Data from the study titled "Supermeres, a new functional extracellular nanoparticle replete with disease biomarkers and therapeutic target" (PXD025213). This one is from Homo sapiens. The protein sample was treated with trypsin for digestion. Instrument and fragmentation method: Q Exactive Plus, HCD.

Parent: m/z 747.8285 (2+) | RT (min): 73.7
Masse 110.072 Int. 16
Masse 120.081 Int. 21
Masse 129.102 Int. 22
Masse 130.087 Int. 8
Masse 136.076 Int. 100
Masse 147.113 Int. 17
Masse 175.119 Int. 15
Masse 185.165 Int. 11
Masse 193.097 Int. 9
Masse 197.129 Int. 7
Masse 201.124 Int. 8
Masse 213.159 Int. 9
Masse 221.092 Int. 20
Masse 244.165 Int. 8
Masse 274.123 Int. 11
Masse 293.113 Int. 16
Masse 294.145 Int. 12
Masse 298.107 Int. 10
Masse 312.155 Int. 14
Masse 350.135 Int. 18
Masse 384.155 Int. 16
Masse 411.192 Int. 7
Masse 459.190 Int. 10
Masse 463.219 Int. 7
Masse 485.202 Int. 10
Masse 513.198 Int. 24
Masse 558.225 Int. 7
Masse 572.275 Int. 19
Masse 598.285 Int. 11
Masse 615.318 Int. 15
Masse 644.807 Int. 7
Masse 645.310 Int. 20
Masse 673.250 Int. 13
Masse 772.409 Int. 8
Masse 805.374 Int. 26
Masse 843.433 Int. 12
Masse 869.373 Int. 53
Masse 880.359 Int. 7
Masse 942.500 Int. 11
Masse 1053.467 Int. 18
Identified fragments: y1 +K (147.113) | y2 +C[Trioxidation] (298.107) | y3 +L (411.192) | y4 +M[Oxidation] (558.225) | y5 +D (673.250) | y7 +PV (869.373) | b2 +YG (221.092) | b3 +Y (384.155) | b4 +E (513.198) | y1-H2O (129.102) | y1-NH3 (130.087) | y7-CH4SO (805.374) | a2 (193.097) | a4 (485.202) | internal-PV (197.129) | internal-YE (293.113) | internal-PVD (312.155) | internal-GYE (350.135) | internal-PVDM[Oxidation] (459.190) | internal-GYEI (463.219) | internal-PVDM[Oxidation]L (572.275) | imm Y (136.076)
Best match: YGYEIPVDM[Oxidation]LC[Trioxidation]K, 90%
Elemental formula: C65H99N13O23S2
Precursor error: +0.4 ppm
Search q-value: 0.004
Protein: Proteasome subunit alpha type-6 (PSMA6, P60900)
Protein positions: 105-116